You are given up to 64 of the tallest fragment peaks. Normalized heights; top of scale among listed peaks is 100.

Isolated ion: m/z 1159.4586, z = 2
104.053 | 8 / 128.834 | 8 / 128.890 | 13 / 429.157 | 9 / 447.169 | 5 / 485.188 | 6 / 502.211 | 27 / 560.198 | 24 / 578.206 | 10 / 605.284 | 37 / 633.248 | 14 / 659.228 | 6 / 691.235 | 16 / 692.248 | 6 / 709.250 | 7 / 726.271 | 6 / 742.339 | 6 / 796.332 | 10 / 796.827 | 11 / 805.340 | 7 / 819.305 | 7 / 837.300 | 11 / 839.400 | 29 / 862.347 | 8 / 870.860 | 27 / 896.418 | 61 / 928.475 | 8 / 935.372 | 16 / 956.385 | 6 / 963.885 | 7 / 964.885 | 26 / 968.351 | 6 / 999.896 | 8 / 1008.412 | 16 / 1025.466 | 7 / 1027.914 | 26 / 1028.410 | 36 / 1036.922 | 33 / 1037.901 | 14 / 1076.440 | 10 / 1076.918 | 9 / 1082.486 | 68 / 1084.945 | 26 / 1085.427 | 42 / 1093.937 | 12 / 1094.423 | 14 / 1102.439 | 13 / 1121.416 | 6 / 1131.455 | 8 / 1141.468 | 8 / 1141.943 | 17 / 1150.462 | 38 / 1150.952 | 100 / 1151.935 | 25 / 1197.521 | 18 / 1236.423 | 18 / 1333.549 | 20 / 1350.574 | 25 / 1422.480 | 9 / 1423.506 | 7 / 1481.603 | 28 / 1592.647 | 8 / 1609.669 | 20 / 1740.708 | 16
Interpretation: GGMGSGMMQMH[Oxidation]DGEGPHRGQNM
Probability correct: 0.60
Other possibilities: GGMGSGMMQM[Oxidation]HDGEGPHRGQNM (prob. 0.35)
Source protein: Zinc resistance-associated protein homolog (DVU_3384, Q725P0); Species: Nitratidesulfovibrio vulgaris; Precursor neutral mass: 2316.903 Da
Peak assignments, assuming the first: y5 605.284 | y6 742.339 | y7 839.400 | y8 896.418 | y9 1025.466 | y10 1082.486 | y11 1197.521 | y12 1350.574 | y13 1481.603 | y14 1609.669 | y14++ 805.340 | y15 1740.708 | y15++ 870.860 | y17++ 964.885 | y18++ 1008.412 | y19++ 1036.922 | y20++ 1102.439 | b6 447.169 | b7 578.206 | b8 709.250 | b9 837.300 | b10 968.351 | b11 1121.416 | b12 1236.423 | b14 1422.480 | b18++ 935.372 | b19++ 963.885 | b20++ 1027.914 | b21++ 1084.945 | y12-NH3 1333.549 | y14-NH3 1592.647 | y14-H2O++ 796.332 | y14-NH3++ 796.827 | y15-NH3++ 862.347 | y17-NH3++ 956.385 | y18-NH3++ 999.896 | y19-NH3++ 1028.410 | y20-NH3++ 1093.937 | b6-H2O 429.157 | b7-H2O 560.198 | b8-H2O 691.235 | b9-H2O 819.305 | b21-NH3++ 1076.440 | precursor-H2O++ 1150.462 | precursor-NH3++ 1150.952 | immonium M 104.053

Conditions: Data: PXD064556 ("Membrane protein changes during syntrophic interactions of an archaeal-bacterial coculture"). The study's record names Nitratidesulfovibrio vulgaris str. Hildenborough and Methanococcus maripaludis S2. Experimental condition: material: whole cells; medium: CCMA medium, anaerobic, 37 °C; time: stationary phase. Digested with trypsin. Instrument used: Orbitrap Exploris 480. Fragmentation used: HCD.